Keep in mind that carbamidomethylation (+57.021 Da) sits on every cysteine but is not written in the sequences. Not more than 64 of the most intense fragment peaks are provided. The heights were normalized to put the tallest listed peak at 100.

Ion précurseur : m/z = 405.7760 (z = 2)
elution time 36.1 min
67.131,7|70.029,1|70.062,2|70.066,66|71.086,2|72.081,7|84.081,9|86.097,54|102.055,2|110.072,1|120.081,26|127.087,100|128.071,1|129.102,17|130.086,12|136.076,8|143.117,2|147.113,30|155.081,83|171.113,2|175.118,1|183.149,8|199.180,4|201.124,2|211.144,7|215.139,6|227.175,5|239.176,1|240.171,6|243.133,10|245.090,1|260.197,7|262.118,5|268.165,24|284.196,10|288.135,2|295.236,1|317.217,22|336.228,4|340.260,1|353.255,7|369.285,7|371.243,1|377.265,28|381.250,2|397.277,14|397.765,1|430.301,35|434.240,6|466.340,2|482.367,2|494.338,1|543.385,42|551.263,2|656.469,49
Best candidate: GPLLLGIK
Reliability: 99%
Modifications: none | Chemical formula: C39H71N9O9 | Monoisotopic mass: 809.5375 Da | Matched intensity: 86% | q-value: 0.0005 | Stretches of unproven order: none
Peak identities: 70.066 imm P, 84.081 imm K-NH3, 86.097 imm L/I, 127.087 a2, 129.102 y1-H2O, 130.086 y1-NH3, 143.117 LG-CO internal, 147.113 y1, 155.081 b2, 171.113 LG internal, 183.149 PL-CO internal, 199.180 LL-CO internal, 211.144 PL internal, 227.175 LL internal, 240.171 a3, 260.197 y2, 268.165 b3, 284.196 LLG internal, 317.217 y3, 340.260 LLL internal, 353.255 a4, 377.265 y7²⁺, 381.250 b4, 397.277 LLLG internal, 430.301 y4, 466.340 a5, 494.338 b5, 543.385 y5, 656.469 y6

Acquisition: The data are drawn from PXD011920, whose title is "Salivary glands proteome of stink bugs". The digest was prepared with trypsin. Measurements were performed with Q Exactive Plus as the instrument.